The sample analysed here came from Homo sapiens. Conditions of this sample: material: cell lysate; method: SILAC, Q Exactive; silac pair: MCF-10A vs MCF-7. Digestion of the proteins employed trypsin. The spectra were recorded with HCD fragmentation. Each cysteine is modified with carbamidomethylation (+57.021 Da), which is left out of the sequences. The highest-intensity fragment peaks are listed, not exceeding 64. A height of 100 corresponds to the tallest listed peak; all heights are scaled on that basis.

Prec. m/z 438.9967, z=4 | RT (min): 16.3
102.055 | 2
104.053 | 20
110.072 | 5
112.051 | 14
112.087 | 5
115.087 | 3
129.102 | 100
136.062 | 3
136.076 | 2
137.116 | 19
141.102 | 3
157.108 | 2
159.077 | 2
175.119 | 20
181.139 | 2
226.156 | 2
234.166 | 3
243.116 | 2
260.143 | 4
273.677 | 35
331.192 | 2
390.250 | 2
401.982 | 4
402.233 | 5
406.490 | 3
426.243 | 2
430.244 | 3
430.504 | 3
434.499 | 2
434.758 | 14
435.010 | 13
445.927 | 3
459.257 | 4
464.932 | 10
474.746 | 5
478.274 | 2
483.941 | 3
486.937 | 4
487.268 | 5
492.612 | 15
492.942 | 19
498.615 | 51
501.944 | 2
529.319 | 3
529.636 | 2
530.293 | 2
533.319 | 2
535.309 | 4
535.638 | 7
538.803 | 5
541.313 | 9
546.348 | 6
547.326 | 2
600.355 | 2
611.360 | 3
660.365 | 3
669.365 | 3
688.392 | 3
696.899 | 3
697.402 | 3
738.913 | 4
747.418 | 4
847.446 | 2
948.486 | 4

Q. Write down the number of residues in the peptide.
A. Number of residues: 14.

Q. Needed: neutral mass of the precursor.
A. From (m/z − 1.00728) × 4 we get 1751.958 Da.

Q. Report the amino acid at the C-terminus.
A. Arginine, symbol R.

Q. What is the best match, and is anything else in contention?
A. MKTGNKIRYN[Deamidated]SKRR (prob. 98%)

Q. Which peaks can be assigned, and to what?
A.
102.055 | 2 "unknown"
104.053 | 20 "immonium M"
110.072 | 5 "unknown"
112.051 | 14 "unknown"
112.087 | 5 "immonium R-NH3"
115.087 | 3 "unknown"
129.102 | 100 "unknown"
136.062 | 3 "unknown"
136.076 | 2 "immonium Y"
137.116 | 19 "unknown"
141.102 | 3 "unknown"
157.108 | 2 "y1-H2O"
159.077 | 2 "unknown"
175.119 | 20 "y1"
181.139 | 2 "unknown"
226.156 | 2 "unknown"
234.166 | 3 "unknown"
243.116 | 2 "b2-NH3"
260.143 | 4 "b2"
273.677 | 35 "y4^2+"
331.192 | 2 "y5^2+"
390.250 | 2 "unknown"
401.982 | 4 "unknown"
402.233 | 5 "unknown"
406.490 | 3 "unknown"
426.243 | 2 "unknown"
430.244 | 3 "unknown"
430.504 | 3 "unknown"
434.499 | 2 "parent-H2O^4+"
434.758 | 14 "unknown"
435.010 | 13 "unknown"
445.927 | 3 "y10^3+"
459.257 | 4 "unknown"
464.932 | 10 "y11^3+"
474.746 | 5 "unknown"
478.274 | 2 "unknown"
483.941 | 3 "unknown"
486.937 | 4 "unknown"
487.268 | 5 "unknown"
492.612 | 15 "unknown"
492.942 | 19 "unknown"
498.615 | 51 "y12^3+"
501.944 | 2 "unknown"
529.319 | 3 "y4-NH3"
529.636 | 2 "unknown"
530.293 | 2 "unknown"
533.319 | 2 "unknown"
535.309 | 4 "unknown"
535.638 | 7 "unknown"
538.803 | 5 "y8-NH3^2+"
541.313 | 9 "y13^3+"
546.348 | 6 "y4"
547.326 | 2 "unknown"
600.355 | 2 "unknown"
611.360 | 3 "y9^2+"
660.365 | 3 "unknown"
669.365 | 3 "unknown"
688.392 | 3 "unknown"
696.899 | 3 "y11^2+"
697.402 | 3 "y11^2+ 13C"
738.913 | 4 "y12-NH3^2+"
747.418 | 4 "y12^2+"
847.446 | 2 "unknown"
948.486 | 4 "unknown"

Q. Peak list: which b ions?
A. b2.